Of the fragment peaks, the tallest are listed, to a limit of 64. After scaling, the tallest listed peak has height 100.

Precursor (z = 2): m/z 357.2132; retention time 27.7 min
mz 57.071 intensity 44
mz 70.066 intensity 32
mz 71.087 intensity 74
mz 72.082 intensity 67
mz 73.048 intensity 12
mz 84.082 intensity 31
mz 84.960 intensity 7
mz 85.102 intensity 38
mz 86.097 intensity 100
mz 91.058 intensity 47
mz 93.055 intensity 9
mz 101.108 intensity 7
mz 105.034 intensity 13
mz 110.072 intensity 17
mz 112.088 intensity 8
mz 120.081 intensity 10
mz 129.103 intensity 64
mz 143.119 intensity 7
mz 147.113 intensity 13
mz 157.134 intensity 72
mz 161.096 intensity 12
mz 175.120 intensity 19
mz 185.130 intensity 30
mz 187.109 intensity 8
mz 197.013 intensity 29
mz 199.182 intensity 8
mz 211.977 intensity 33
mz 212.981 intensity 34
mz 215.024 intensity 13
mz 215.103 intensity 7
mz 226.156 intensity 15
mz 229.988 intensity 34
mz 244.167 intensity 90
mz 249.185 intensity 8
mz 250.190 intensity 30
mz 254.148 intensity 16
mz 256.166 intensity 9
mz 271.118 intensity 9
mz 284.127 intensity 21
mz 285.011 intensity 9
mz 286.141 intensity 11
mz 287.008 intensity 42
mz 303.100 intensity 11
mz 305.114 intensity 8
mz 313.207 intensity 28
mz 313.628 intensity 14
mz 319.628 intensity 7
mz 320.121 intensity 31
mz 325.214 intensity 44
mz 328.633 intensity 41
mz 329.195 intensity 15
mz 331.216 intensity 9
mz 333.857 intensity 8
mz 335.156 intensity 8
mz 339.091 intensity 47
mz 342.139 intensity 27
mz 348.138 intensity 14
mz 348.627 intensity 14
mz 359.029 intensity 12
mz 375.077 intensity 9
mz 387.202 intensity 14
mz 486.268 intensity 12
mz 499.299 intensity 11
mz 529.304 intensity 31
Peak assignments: 86.097 [imm(L/I)] | 244.167 [y2] | 157.134 [a2] | 72.082 [imm(V)] | 129.103 [y1-H2O] | 70.066 [imm(P)] | 529.304 [y5] | 84.082 [imm(K-NH3)] | 185.130 [b2] | 226.156 [y2-H2O] | 147.113 [y1] | 286.141 [int AVD] | 256.166 [b3] | 101.108 [imm(K)]
Sequence: ALAVDPK - fair / ALGLDPK - speculative
Neutral mass: 712.412 Da

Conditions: Digest: trypsin. For these measurements the instrument was Q Exactive.